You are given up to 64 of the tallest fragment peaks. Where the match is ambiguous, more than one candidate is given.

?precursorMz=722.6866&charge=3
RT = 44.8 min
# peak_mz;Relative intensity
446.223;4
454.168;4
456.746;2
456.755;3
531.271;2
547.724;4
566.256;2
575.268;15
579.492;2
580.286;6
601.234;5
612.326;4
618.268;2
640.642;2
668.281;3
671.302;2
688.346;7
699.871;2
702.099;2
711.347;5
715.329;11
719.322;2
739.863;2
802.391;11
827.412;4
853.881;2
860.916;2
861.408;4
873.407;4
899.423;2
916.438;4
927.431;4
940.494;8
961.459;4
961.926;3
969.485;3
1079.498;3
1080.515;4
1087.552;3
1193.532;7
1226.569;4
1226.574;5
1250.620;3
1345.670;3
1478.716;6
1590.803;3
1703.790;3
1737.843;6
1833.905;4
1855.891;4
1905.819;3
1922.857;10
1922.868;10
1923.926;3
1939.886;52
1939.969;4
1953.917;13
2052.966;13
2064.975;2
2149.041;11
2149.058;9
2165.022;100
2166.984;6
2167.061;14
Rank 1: LISDNHFIFYNNLESPDK
Probability: 0.99
Formula: C99H144N24O31
Calculated monoisotopic mass: 2165.0429 Da
Bonds covered: 11 of 17
Observed mass: 2165.038 Da
Residues whose order the peaks leave open: S3-D4, N5-F7, S15-K18
Ion assignments: 446.223 = y4 | 575.268 = y5 +E | 688.346 = y6 +L | 802.391 = y7 +N | 916.438 = y8 +N | 1079.498 = y9 +Y | 1226.569 = y10 +F | 1737.843 = y14 | 1939.886 = y16 +SD | 2052.966 = y17 +I | 827.412 = b7 | 940.494 = b8 +I | 1087.552 = b9 +F | 1250.620 = b10 +Y | 1478.716 = b12 +NN | 739.863 = b12++ | 860.916 = b14++ +LE | 899.423 = y8-NH3 | 1922.857 = y16-NH3 | 961.926 = y16-NH3++ | 1703.790 = b14-NH3 | 454.168 = internal-SDNH

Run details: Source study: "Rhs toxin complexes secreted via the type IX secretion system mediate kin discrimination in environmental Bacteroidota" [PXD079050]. The sample material stems from Chryseobacterium nematophagum. Sample details: material: culture supernatant (secreted proteins); time: overnight culture; extract: TCA precipitation. Proteins were subjected to digestion with trypsin. The instrument was timsTOF HT.